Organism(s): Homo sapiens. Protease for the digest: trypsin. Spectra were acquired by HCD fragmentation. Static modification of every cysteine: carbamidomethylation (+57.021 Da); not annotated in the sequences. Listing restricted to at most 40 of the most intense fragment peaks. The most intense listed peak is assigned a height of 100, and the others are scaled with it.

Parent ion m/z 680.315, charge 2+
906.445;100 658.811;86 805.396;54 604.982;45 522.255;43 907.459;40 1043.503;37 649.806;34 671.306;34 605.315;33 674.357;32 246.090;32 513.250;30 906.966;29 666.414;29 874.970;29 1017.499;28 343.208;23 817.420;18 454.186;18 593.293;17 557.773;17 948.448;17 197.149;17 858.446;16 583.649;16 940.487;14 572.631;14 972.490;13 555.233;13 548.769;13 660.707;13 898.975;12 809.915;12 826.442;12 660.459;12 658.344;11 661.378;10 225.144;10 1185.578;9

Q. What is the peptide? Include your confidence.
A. [Carbamyl]-MAAHTMGNATVGR (99%)

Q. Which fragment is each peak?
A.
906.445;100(y9+) 658.811;86(?) 805.396;54(y8+) 604.982;45(?) 522.255;43(y10++) 907.459;40(?) 1043.503;37(y10+) 649.806;34(?) 671.306;34(prec-H2O++) 605.315;33(?) 674.357;32(y7+) 246.090;32(b2+) 513.250;30(y10-H2O++) 906.966;29(?) 666.414;29(?) 874.970;29(?) 1017.499;28(?) 343.208;23(?) 817.420;18(?) 454.186;18(b4+) 593.293;17(y12++) 557.773;17(y11++) 948.448;17(?) 197.149;17(?) 858.446;16(?) 583.649;16(?) 940.487;14(?) 572.631;14(?) 972.490;13(?) 555.233;13(b5+) 548.769;13(y11-H2O++) 660.707;13(?) 898.975;12(?) 809.915;12(?) 826.442;12(?) 660.459;12(?) 658.344;11(?) 661.378;10(?) 225.144;10(?) 1185.578;9(y12+)

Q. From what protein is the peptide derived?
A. Lamina-associated polypeptide 2, isoform alpha (TMPO, P42166), residues 638 to 650.